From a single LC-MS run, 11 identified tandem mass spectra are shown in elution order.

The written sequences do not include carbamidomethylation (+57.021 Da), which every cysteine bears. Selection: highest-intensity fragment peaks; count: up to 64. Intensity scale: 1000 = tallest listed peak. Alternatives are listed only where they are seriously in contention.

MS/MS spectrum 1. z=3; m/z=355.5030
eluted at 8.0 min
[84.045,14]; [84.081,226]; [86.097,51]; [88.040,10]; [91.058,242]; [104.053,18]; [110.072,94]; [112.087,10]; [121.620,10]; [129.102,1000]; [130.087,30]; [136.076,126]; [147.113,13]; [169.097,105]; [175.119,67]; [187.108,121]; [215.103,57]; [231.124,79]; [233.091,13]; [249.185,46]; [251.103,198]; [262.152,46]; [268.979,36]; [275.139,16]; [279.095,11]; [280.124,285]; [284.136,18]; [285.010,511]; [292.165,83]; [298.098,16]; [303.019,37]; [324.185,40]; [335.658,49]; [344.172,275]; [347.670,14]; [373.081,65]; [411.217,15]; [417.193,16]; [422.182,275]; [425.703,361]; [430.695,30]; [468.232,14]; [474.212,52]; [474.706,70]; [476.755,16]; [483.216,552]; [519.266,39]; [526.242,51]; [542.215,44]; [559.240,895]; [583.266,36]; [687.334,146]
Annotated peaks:
175.119: y(1)
262.152: y(2)
422.182: y(3)
559.240: y(4)
280.124: y(4)²⁺
687.334: y(5)
344.172: y(5)²⁺
425.703: y(6)²⁺
284.136: y(6)³⁺
483.216: y(7)²⁺
215.103: b(2)
542.215: y(4)-NH3
335.658: y(5)-NH3²⁺
417.193: y(6)-NH3²⁺
474.212: y(7)-H2O²⁺
474.706: y(7)-NH3²⁺
187.108: a(2)
251.103: internal DY-CO
279.095: internal DY
292.165: internal YK
298.098: internal HC
84.081: Imm-K-NH3
88.040: Imm-D
110.072: Imm-H
112.087: Imm-R-NH3
136.076: Imm-Y
Best hit: VDYKHCSR
How sure: 99%
Molecular formula: C44H69N15O14S
Error: +0.2 ppm
Termini: one end was not made by the enzyme

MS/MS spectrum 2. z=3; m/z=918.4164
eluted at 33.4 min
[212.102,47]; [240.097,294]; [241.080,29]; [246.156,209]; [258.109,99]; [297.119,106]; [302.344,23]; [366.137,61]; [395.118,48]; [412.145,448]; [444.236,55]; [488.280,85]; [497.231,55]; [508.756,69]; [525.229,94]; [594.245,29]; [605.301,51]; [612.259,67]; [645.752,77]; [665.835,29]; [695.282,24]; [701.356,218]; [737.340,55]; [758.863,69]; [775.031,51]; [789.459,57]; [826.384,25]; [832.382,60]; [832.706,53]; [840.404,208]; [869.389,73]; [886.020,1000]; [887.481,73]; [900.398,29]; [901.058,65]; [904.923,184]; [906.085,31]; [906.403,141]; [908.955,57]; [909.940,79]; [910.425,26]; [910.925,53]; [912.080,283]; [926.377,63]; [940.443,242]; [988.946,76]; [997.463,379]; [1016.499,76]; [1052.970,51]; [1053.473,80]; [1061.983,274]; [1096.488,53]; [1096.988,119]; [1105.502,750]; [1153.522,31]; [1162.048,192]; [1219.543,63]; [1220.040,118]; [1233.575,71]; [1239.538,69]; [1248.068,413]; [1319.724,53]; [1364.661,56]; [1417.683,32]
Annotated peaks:
246.156: y(2)
488.280: y(4)
887.481: y(7)
444.236: y(7)²⁺
1016.499: y(8)
508.756: y(8)²⁺
665.835: y(11)²⁺
701.356: y(12)²⁺
758.863: y(13)²⁺
840.404: y(14)²⁺
904.923: y(15)²⁺
940.443: y(16)²⁺
997.463: y(17)²⁺
1061.983: y(18)²⁺
1105.502: y(19)²⁺
1162.048: y(20)²⁺
1219.543: y(21)²⁺
1248.068: y(22)²⁺
832.382: y(22)³⁺
258.109: b(2)
988.946: y(17)-NH3²⁺
1052.970: y(18)-H2O²⁺
1053.473: y(18)-NH3²⁺
1096.488: y(19)-H2O²⁺
1096.988: y(19)-NH3²⁺
1153.522: y(20)-NH3²⁺
1239.538: y(22)-NH3²⁺
240.097: b(2)-H2O
241.080: b(2)-NH3
297.119: b(3)-H2O
412.145: b(4)-H2O
525.229: b(5)-H2O
612.259: b(6)-H2O
926.377: b(9)-H2O
912.080: p-H2O³⁺
1220.040: y(21)²⁺+i
Best hit: EQGDLSENAEYDAAKDEQRDIEAR via the M+1 peak
How sure: 99%
Molecular formula: C111H174N34O48

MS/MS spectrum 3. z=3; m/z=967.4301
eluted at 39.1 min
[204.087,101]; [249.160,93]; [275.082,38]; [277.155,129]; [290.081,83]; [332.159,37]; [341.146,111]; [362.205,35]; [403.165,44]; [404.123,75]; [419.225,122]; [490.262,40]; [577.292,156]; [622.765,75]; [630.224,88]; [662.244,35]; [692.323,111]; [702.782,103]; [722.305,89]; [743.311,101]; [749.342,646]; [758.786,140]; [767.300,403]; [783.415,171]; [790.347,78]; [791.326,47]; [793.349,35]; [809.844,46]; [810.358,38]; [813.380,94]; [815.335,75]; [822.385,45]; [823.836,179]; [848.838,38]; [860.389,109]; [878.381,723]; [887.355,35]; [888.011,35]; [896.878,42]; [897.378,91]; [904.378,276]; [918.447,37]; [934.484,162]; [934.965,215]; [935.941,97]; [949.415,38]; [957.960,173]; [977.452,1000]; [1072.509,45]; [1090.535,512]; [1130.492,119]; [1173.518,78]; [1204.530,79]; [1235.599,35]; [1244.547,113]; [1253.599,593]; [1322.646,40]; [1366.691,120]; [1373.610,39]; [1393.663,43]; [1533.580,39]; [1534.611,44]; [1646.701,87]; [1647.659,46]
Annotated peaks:
362.205: y(4)
419.225: y(5)
490.262: y(6)
577.292: y(7)
692.323: y(8)
749.342: y(9)
878.381: y(10)
977.452: y(11)
1090.535: y(12)
1253.599: y(13)
1366.691: y(14)
662.244: b(6)
790.347: b(7)
904.378: b(8)
1130.492: b(10)
622.765: b(11)²⁺
702.782: b(12)²⁺
1533.580: b(13)
767.300: b(13)²⁺
1646.701: b(14)
823.836: b(14)²⁺
860.389: y(10)-H2O
1072.509: y(12)-H2O
1235.599: y(13)-H2O
887.355: b(8)-NH3
758.786: b(13)-NH3²⁺
815.335: b(14)-NH3²⁺
896.878: b(15)-NH3²⁺
249.160: internal IY-CO
275.082: internal NC
277.155: internal IY
290.081: internal CE
341.146: internal NPE
403.165: internal CEI
404.123: internal ENC
897.378: b(15)-NH3²⁺+i
Best hit: LADCSDKNPENCEIYIVEGDSAGGSAK via the M+1 peak
How sure: 99%
Molecular formula: C118H187N33O48S2

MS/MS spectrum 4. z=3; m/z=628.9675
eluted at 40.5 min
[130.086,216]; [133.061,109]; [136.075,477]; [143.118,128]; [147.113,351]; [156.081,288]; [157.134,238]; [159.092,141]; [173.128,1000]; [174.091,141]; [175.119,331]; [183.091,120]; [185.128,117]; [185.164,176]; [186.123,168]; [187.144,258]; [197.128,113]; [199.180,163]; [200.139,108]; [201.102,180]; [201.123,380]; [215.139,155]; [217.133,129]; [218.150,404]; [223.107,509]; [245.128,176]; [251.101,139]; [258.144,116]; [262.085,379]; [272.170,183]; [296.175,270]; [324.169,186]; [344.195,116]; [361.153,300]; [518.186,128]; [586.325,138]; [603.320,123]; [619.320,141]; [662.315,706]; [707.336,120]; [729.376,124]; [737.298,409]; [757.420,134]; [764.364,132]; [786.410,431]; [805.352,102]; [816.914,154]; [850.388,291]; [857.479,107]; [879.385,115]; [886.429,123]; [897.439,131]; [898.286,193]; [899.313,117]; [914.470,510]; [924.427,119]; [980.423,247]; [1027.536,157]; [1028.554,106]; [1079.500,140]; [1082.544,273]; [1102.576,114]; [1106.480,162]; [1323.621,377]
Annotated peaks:
147.113: y(1)
218.150: y(2)
707.336: y(6)
879.385: y(8)
1079.500: y(10)
1323.621: y(12)
662.315: y(12)²⁺
201.123: b(2)
130.086: y(1)-NH3
200.139: y(2)-H2O
173.128: a(2)
258.144: internal VTG
344.195: internal VPF
361.153: internal M(ox)NV
Best hit: SLM(ox)NVPFVTGDKDMDAK via the M+1 peak
How sure: 95%
Molecular formula: C80H130N20O28S2

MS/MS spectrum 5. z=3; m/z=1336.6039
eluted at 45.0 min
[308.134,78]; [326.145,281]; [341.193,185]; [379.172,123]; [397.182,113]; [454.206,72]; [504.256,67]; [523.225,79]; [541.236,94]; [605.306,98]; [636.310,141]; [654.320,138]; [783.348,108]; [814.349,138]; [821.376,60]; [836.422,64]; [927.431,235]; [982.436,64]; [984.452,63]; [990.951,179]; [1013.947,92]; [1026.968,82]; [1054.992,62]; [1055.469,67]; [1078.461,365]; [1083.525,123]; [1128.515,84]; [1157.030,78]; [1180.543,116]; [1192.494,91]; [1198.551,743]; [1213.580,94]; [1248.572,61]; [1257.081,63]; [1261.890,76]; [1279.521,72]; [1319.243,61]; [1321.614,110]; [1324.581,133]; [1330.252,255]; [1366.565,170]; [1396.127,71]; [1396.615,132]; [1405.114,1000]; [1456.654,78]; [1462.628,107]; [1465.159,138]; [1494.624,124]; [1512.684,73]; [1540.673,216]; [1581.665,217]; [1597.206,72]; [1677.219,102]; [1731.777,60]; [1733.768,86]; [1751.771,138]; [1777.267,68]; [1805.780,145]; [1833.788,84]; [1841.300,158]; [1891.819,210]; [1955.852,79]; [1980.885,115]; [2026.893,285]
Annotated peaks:
341.193: y(3)
504.256: y(4)
605.306: y(5)
821.376: y(7)
1078.461: y(9)
1192.494: y(10)
1279.521: y(11)
1366.565: y(12)
1494.624: y(14)
1581.665: y(15)
1751.771: y(17)
1955.852: y(19)
2026.893: y(20)
1013.947: y(20)²⁺
1405.114: y(26)²⁺
1462.628: y(27)²⁺
1540.673: y(29)²⁺
1597.206: y(30)²⁺
1677.219: y(31)²⁺
1733.768: y(32)²⁺
1777.267: y(33)²⁺
1805.780: y(34)²⁺
1841.300: y(35)²⁺
1891.819: y(36)²⁺
326.145: b(3)
397.182: b(4)
454.206: b(5)
541.236: b(6)
654.320: b(7)
814.349: b(8)
927.431: b(9)
984.452: b(10)
1083.525: b(11)
1198.551: b(12)
1980.885: b(18)
990.951: b(18)²⁺
1054.992: b(20)²⁺
1128.515: b(21)²⁺
1157.030: b(22)²⁺
1213.580: b(23)²⁺
1257.081: b(24)²⁺
1465.159: b(29)²⁺
1833.788: b(35)²⁺
1396.127: y(26)-H2O²⁺
1396.615: y(26)-NH3²⁺
308.134: b(3)-H2O
379.172: b(4)-H2O
523.225: b(6)-H2O
636.310: b(7)-H2O
1180.543: b(12)-H2O
982.436: b(18)-NH3²⁺
1248.572: b(24)-NH3²⁺
1456.654: b(29)-NH3²⁺
1330.252: p-H2O³⁺
783.348: internal PNRNWD
Best hit: SHTAGSLCIGVDPNRNWDAGFGLSGASSNPCSETYHGK via the M+1 peak
How sure: 99%
Molecular formula: C168H252N52O59S2

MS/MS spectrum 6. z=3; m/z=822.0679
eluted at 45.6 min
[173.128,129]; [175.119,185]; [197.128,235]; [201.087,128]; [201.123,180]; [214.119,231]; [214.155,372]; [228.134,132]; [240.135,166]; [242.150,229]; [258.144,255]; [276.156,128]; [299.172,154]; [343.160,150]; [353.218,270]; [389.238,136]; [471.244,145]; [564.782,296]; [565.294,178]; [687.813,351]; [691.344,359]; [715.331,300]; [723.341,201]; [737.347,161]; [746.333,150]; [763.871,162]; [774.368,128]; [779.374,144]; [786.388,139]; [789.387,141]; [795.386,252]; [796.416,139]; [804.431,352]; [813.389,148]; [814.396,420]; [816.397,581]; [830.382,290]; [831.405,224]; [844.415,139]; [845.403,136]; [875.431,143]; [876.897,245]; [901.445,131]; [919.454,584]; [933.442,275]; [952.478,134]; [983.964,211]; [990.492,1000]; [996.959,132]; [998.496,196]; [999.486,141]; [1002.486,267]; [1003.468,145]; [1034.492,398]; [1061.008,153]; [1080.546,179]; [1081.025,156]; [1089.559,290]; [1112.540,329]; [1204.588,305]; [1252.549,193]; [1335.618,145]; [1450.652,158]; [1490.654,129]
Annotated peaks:
276.156: y(2)
389.238: y(3)
691.344: y(6)
804.431: y(7)
919.454: y(8)
990.492: y(9)
1089.559: y(10)
1204.588: y(11)
1335.618: y(12)
1450.652: y(13)
996.959: y(18)²⁺
1061.008: y(19)²⁺
774.368: y(21)³⁺
214.119: b(3)
343.160: b(4)
715.331: b(7)
814.396: b(8)
564.782: b(11)²⁺
687.813: b(13)²⁺
737.347: b(14)²⁺
830.382: b(16)²⁺
258.144: y(2)-H2O
901.445: y(8)-H2O
816.397: y(15)-H2O²⁺
763.871: b(15)-H2O²⁺
201.087: internal AE
Best hit: AAAEKEDVKADMDVADICAALEK via the M+1 peak
How sure: 99%
Molecular formula: C102H171N27O39S2

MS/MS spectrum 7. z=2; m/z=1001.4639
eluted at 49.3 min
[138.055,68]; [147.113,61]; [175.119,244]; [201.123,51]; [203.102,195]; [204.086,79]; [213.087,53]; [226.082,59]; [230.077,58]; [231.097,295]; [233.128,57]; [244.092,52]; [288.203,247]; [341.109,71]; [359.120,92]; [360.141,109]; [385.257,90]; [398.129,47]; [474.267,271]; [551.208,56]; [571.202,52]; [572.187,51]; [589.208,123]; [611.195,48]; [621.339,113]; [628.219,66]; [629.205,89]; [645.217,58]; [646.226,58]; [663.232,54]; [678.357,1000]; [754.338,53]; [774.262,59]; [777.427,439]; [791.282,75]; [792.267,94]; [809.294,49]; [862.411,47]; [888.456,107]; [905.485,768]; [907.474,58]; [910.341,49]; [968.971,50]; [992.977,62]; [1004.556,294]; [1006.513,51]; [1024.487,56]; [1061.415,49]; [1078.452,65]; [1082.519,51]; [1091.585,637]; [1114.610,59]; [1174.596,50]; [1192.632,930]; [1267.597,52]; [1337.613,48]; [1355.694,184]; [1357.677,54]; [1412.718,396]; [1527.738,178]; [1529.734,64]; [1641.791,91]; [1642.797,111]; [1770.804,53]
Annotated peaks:
175.119: y(1)
288.203: y(2)
474.267: y(4)
621.339: y(5)
678.357: y(6)
777.427: y(7)
905.485: y(8)
1004.556: y(9)
1091.585: y(10)
1192.632: y(11)
1355.694: y(12)
1412.718: y(13)
1527.738: y(14)
1641.791: y(15)
231.097: b(2)
360.141: b(3)
589.208: b(5)
646.226: b(6)
809.294: b(7)
910.341: b(8)
888.456: y(8)-NH3
213.087: b(2)-H2O
571.202: b(5)-H2O
572.187: b(5)-NH3
628.219: b(6)-H2O
629.205: b(6)-NH3
791.282: b(7)-H2O
792.267: b(7)-NH3
203.102: a(2)
226.082: internal EN-H2O
230.077: internal ND
244.092: internal EN
341.109: internal END-H2O
359.120: internal END
1642.797: y(15)+i
Best hit: TEENDGYTSVQVGFGEIR via the M+1 peak
How sure: 99%
Molecular formula: C85H129N23O33

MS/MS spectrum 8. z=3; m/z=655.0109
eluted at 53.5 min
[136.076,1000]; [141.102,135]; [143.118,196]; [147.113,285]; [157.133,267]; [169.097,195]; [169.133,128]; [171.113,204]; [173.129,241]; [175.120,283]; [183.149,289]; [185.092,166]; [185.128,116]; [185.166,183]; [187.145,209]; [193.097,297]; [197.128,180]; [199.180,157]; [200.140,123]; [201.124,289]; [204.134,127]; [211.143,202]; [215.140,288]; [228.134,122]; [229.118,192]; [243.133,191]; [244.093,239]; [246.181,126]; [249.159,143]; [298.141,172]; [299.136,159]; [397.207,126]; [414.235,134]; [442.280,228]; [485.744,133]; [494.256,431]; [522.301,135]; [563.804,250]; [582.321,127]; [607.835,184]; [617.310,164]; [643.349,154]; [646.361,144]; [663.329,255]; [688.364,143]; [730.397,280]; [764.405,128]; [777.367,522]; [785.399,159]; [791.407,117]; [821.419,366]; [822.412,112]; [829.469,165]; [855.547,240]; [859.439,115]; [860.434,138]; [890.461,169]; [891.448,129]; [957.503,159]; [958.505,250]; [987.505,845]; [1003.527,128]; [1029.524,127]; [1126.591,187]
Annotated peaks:
175.120: y(1)
663.329: y(6)
777.367: y(7)
890.461: y(8)
987.505: y(9)
494.256: y(9)²⁺
201.124: b(2)
414.235: b(4)
485.744: y(9)-NH3²⁺
298.141: b(3)-NH3
397.207: b(4)-NH3
957.503: b(9)-H2O
173.129: a(2)
958.505: b(9)-H2O+i
Best hit: LSNVVEFSVPLNGCGTIR via the M+1 peak
How sure: 90%
Molecular formula: C85H140N24O27S

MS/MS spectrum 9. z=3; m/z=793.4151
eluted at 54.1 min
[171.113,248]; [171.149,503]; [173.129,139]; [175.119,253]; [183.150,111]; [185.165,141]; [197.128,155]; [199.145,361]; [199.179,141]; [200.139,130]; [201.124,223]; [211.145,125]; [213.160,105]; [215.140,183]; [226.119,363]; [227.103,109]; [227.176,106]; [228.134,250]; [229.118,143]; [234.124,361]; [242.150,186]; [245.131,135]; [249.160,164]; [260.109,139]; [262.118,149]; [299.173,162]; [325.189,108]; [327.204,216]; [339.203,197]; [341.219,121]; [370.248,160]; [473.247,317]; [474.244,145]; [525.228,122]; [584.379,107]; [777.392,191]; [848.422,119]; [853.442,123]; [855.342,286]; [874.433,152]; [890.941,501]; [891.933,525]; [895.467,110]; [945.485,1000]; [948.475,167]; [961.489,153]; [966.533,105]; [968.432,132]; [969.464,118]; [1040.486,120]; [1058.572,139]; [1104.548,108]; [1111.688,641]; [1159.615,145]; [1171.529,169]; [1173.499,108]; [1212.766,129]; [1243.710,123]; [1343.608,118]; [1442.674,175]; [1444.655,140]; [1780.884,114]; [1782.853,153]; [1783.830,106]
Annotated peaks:
175.119: y(1)
1040.486: y(8)
1171.529: y(9)
1442.674: y(12)
1780.884: y(15)
890.941: y(15)²⁺
199.145: b(2)
327.204: b(4)
171.149: a(2)
Best hit: VVAGIGVPQITAVMDCYEVAKR via the M+2 peak
How sure: 85%
Molecular formula: C104H174N28O31S2

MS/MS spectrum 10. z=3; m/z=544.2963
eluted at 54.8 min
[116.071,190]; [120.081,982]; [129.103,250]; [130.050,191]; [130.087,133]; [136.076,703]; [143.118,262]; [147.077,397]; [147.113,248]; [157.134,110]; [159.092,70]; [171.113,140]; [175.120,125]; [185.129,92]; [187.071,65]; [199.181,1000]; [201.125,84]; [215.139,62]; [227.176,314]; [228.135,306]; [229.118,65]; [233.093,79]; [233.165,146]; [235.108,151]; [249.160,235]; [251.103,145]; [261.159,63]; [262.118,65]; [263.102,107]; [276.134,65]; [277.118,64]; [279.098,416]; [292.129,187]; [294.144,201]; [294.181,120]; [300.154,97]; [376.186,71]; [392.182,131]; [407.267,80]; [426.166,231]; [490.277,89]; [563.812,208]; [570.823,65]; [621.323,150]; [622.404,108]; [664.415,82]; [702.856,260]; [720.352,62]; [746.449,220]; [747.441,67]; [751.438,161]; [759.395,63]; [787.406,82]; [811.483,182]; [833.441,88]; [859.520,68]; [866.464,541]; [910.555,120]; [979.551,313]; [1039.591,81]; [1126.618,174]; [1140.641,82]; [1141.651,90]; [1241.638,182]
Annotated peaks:
147.113: y(1)
294.181: y(2)
407.267: y(3)
751.438: y(6)
866.464: y(7)
979.551: y(8)
490.277: y(8)²⁺
1126.618: y(9)
563.812: y(9)²⁺
1241.638: y(10)
621.323: y(10)²⁺
702.856: y(11)²⁺
759.395: y(12)²⁺
227.176: b(2)
129.103: y(1)-H2O
130.087: y(1)-NH3
199.181: a(2)
201.125: internal LD-CO
229.118: internal LD
233.165: internal FL-CO
235.108: internal DF-CO
251.103: internal YD-CO
261.159: internal FL
263.102: internal DF
279.098: internal YD
376.186: internal DFL
392.182: internal LYD
426.166: internal YDF
120.081: Imm-F
136.076: Imm-Y
Best hit: ILYDFLDQ(deam)SKLFK
How sure: 99%
Molecular formula: C79H119N15O22
Error: +1.0 ppm

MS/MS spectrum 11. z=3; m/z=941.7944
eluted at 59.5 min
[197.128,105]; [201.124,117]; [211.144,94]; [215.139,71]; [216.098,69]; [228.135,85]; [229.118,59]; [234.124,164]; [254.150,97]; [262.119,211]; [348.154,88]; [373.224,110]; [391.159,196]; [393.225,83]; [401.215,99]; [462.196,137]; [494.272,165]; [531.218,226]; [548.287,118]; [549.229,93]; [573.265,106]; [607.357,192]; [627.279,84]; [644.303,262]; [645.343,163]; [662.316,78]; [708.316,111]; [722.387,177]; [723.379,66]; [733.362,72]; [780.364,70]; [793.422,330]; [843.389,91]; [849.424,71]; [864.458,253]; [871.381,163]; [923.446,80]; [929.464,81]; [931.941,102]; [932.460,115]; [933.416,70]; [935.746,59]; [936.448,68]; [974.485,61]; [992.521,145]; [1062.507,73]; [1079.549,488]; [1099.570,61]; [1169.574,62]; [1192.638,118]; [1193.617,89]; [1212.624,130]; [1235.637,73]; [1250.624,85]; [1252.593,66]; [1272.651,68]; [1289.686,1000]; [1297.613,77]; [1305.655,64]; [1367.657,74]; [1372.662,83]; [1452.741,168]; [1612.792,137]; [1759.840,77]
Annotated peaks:
393.225: y(3)
494.272: y(4)
607.357: y(5)
722.387: y(6)
793.422: y(7)
864.458: y(8)
992.521: y(9)
1079.549: y(10)
1192.638: y(11)
1289.686: y(12)
645.343: y(12)²⁺
1452.741: y(13)
1612.792: y(14)
1759.840: y(15)
262.119: b(2)
391.159: b(3)
462.196: b(4)
549.229: b(5)
662.316: b(6)
1062.507: b(10)
1272.651: y(12)-NH3
531.218: b(5)-H2O
644.303: b(6)-H2O
234.124: a(2)
197.128: internal PV
201.124: internal SI
211.144: internal IP
215.139: internal IT
216.098: internal SQ
229.118: internal DI
254.150: internal PVG
348.154: internal FEA
548.287: internal PVGFF
708.316: internal PVGFFC
Best hit: NFEASIPVGFFCYPISQAADITAFR via the M+2 peak
How sure: 99%
Molecular formula: C131H189N31O37S

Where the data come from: The proteins were cleaved with trypsin.